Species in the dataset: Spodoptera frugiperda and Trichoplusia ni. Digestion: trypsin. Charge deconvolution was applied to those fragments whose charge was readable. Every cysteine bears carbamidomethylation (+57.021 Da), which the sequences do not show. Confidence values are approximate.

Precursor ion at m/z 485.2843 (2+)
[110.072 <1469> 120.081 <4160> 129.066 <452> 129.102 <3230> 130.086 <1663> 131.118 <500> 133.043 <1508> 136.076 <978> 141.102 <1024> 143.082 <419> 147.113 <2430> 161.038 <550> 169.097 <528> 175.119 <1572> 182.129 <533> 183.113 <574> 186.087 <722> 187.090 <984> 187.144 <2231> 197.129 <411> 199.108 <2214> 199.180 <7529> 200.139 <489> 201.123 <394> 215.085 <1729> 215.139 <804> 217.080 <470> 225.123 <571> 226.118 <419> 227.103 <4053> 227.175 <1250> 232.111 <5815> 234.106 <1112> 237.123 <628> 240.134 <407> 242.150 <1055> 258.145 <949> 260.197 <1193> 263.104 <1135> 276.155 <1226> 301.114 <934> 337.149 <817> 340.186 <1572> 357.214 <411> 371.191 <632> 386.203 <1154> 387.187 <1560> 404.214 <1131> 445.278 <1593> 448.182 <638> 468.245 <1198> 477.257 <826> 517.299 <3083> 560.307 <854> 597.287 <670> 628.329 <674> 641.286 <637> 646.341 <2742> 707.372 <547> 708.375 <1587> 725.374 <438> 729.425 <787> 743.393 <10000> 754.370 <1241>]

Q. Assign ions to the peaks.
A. 129.102 is y1-18; 130.086 is y1-17; 147.113 is y1; 199.180 is a2; 227.175 is b2; 258.145 is y2-18; 276.155 is y2; 340.186 is int LPE; 371.191 is int EIQ; 386.203 is y3-18; 387.187 is y3-17; 404.214 is y3; 468.245 is int PEIQ; 517.299 is y4; 597.287 is int PEIQE; 628.329 is y5-18; 646.341 is y5; 743.393 is y6

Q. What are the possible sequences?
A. LLPEIQEK
Estimated probability: 0.99

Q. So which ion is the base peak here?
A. m/z 743.393, ion y6, the last 6 residues (PEIQEK), charge 1+.

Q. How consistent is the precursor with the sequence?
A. m/z (calc) = 485.2844; error = -0.2 ppm.

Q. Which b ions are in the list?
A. b2.